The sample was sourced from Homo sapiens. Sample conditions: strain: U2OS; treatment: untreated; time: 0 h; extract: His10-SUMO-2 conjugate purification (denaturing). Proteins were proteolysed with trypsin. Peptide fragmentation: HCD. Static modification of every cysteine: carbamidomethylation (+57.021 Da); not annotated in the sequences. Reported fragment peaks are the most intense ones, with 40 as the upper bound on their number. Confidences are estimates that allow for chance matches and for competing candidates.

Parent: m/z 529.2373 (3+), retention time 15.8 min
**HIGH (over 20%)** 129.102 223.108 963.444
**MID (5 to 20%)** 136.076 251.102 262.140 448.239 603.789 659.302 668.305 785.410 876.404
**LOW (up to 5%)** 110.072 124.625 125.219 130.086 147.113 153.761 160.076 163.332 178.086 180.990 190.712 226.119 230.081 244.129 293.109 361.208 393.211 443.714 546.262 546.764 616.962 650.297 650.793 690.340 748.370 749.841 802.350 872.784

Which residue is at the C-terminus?
Residue: lysine (K).

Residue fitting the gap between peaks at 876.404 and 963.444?
Between the peaks lies a gap of 87.040, matching serine (S), for which the residue mass is 87.032.

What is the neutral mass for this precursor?
The value is 1584.690 Da, the product of (m/z − 1.00728) and 3.

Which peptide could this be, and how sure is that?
{"SYEN(+0.98)KSGENQSVDK": 0.99}

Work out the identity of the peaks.
- y(1), 147.113
- y(2), 262.140
- y(3), 361.208
- y(4), 448.239
- y(6), 690.340
- y(8), 876.404
- y(9), 963.444
- y(10)^2, 546.262
- y(11)^2, 603.789
- y(12)^2, 668.305
- y(13)^2, 749.841
- b(2), 251.102
- y(1)-H2O, 129.102
- y(1)-NH3, 130.086
- y(2)-H2O, 244.129
- y(7)-NH3, 802.350
- y(12)-H2O^2, 659.302
- a(2), 223.108
- imm. Y, 136.076
- y(10)^2 isotope, 546.764

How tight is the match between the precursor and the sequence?
Error -0.2 ppm vs. calculated m/z 529.2374.